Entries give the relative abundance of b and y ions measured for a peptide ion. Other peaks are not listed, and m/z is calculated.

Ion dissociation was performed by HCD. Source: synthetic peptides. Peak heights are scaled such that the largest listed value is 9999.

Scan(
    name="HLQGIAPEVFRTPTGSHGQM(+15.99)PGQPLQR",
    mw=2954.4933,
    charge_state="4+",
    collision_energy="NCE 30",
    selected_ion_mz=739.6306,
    m_z=[175.1190, 251.1503, 303.1775, 379.2088, 398.2272, 436.2303, 471.7449, 513.3143, 549.3143, 610.3199, 620.3515, 629.3271, 632.8144, 641.3729, 672.0133, 698.3944, 704.0252, 721.0251, 723.8962, 772.3832, 779.3903, 795.4471, 803.0693, 803.8914, 815.0693, 846.4468, 854.4152, 859.7712, 902.4574, 914.9763, 940.1521, 942.4825, 943.4870, 1007.5163, 1127.5626, 1129.5604, 1168.5819, 1204.1005, 1289.1532],
    height=[1132, 9999, 377, 944, 944, 377, 566, 2641, 944, 377, 944, 1321, 377, 377, 2641, 566, 566, 2829, 9057, 566, 1321, 8114, 944, 377, 377, 1698, 377, 2264, 3584, 1132, 566, 1321, 944, 377, 944, 189, 1321, 755, 377],
    annotation=["y1", "b2", "y2", "b3", "y7++", "b4", "y8++", "y4", "b5", "b17+++", "b6", "b18+++", "y11++", "y5", "b19+++", "y6", "y19+++", "b20+++", "b13++", "b22+++", "y21+++", "y7", "y22+++", "y15++", "b23+++", "b8", "y16++", "y24+++", "y25+++", "b17++", "y26+++", "y8", "b18++", "b19++", "y10", "b21++", "y21++", "y22++", "y24++"]
)

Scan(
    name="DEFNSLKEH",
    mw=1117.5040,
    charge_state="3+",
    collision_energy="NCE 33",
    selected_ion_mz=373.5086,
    m_z=[156.0768, 207.1108, 245.0768, 263.6528, 285.1194, 307.1689, 364.1903, 413.2143, 437.7245, 526.2984, 613.3304, 727.3734],
    height=[9999, 200, 1000, 300, 2500, 1999, 3200, 3300, 1100, 1400, 2800, 1200],
    annotation=["y1", "y3++", "b2", "y4++", "y2", "y5++", "y6++", "y3", "y7++", "y4", "y5", "y6"]
)

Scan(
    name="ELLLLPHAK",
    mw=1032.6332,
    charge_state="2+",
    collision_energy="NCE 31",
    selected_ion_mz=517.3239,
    m_z=[147.1128, 218.1499, 243.1339, 339.7185, 355.2088, 356.2180, 396.2605, 452.2616, 469.3021, 565.3456, 678.4297, 679.4389, 791.5138, 904.5978],
    height=[500, 600, 3999, 100, 2099, 1899, 400, 9999, 400, 5000, 5200, 1700, 4399, 100],
    annotation=["y1", "y2", "b2", "y6++", "y3", "b3", "y7++", "y4", "b4", "y5", "y6", "b6", "y7", "y8"]
)

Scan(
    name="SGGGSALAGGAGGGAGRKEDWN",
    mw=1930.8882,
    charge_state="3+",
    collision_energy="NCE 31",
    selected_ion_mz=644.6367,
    m_z=[133.0608, 145.0608, 202.0822, 259.1037, 319.1401, 346.1357, 417.1729, 516.7465, 530.2569, 545.2573, 573.7679, 601.2940, 609.2865, 637.7972, 666.3080, 701.8265, 749.8715, 758.3686, 786.3741, 793.8871, 837.4031, 843.3955, 865.9139, 894.4246, 904.4272, 922.9354, 1032.4857, 1089.5072, 1146.5287, 1217.5658, 1331.6086, 1402.6459],
    height=[700, 1700, 1300, 1200, 800, 700, 1300, 100, 600, 300, 900, 400, 700, 1500, 7699, 9999, 1000, 5200, 100, 2700, 1100, 300, 600, 1000, 200, 300, 200, 200, 500, 100, 300, 100],
    annotation=["y1", "b2", "b3", "b4", "y2", "b5", "b6", "y9++", "b7", "y10++", "y11++", "b8", "y12++", "y13++", "y14++", "y15++", "b19++", "y16++", "b11", "y17++", "y18++", "b12", "y19++", "y20++", "y7", "y21++", "y9", "y10", "y11", "y12", "y14", "y15"]
)

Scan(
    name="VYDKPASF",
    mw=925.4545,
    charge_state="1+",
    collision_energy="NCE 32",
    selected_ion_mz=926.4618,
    m_z=[253.1183, 263.1390, 324.1554, 378.1660, 421.2082, 506.2609, 549.3031, 603.3137, 664.3301, 674.3508, 761.3828, 827.3934],
    height=[2300, 3601, 1000, 6000, 9999, 1600, 3501, 1600, 2099, 1800, 1700, 800],
    annotation=["y2", "b2", "y3", "b3", "y4", "b4", "y5", "b5", "y6", "b6", "b7", "y7"]
)

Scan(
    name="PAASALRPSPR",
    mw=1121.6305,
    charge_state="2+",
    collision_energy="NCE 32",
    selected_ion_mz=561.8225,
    m_z=[169.0972, 175.1190, 240.1343, 272.1717, 327.1663, 363.2245, 398.2034, 456.2565, 477.7776, 511.2875, 513.2961, 612.3576, 667.3886, 725.4417, 851.4734, 883.5108, 948.5261, 954.5479],
    height=[8534, 5854, 6098, 1950, 2439, 975, 1463, 9999, 2195, 975, 2439, 732, 5610, 488, 1463, 732, 975, 975],
    annotation=["b2", "y1", "b3", "y2", "b4", "y6++", "b5", "y4", "y9++", "b6", "y10++", "y5", "b7", "y6", "b9", "y8", "b10", "y9"]
)

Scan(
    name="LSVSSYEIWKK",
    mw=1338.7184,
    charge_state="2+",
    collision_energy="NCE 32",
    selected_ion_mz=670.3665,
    m_z=[147.1128, 201.1234, 275.2078, 387.2238, 433.7422, 461.2871, 477.2582, 520.7742, 570.3084, 574.3712, 613.8244, 703.4138, 766.3618, 866.4771, 879.4458, 953.5091, 1040.5411, 1139.6095, 1226.6416],
    height=[1600, 4599, 1899, 400, 100, 3501, 600, 1999, 2500, 1600, 2099, 1500, 800, 1999, 100, 3899, 9999, 2900, 2500],
    annotation=["y1", "b2", "y2", "b4", "y6++", "y3", "y7++", "y8++", "y9++", "y4", "y10++", "y5", "b7", "y6", "b8", "y7", "y8", "y9", "y10"]
)

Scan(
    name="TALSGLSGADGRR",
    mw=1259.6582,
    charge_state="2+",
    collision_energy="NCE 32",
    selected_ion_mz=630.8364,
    m_z=[173.0921, 175.1190, 286.1761, 388.2415, 430.2296, 444.7359, 488.2520, 544.7940, 580.3126, 630.3457, 631.3270, 873.4312, 1086.5538],
    height=[700, 700, 200, 1000, 100, 100, 300, 500, 200, 1700, 9999, 200, 100],
    annotation=["b2", "y1", "b3", "y3", "b5", "y9++", "y10++", "y11++", "y12++", "b7", "y6", "b10", "b12"]
)

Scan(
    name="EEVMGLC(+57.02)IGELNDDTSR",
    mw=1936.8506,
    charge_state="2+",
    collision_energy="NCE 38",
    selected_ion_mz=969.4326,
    m_z=[175.1190, 259.0925, 262.1510, 358.1609, 363.1987, 478.2256, 489.2014, 546.2228, 593.2526, 659.3069, 707.2955, 820.3795, 949.4221, 1006.4436, 1119.5277, 1279.5583, 1392.6423, 1449.6638, 1580.7043],
    height=[2199, 8998, 1000, 2500, 6201, 4499, 100, 300, 1000, 300, 1899, 3501, 1300, 9999, 3501, 4699, 700, 2500, 700],
    annotation=["y1", "b2", "y2", "b3", "y3", "y4", "b4", "b5", "y5", "b6", "y6", "y7", "y8", "y9", "y10", "y11", "y12", "y13", "y14"]
)

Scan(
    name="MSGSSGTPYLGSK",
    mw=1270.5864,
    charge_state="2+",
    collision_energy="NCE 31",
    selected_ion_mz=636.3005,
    m_z=[147.1128, 219.0798, 234.1448, 276.1013, 291.1663, 363.1333, 404.2504, 567.3137, 570.7802, 664.3665, 765.4141, 822.4356, 909.4677, 996.4996, 1053.5211, 1140.5531],
    height=[900, 3999, 800, 1100, 3300, 700, 2500, 300, 300, 9999, 1500, 4599, 6298, 2099, 7299, 6298],
    annotation=["y1", "b2", "y2", "b3", "y3", "b4", "y4", "y5", "y12++", "y6", "y7", "y8", "y9", "y10", "y11", "y12"]
)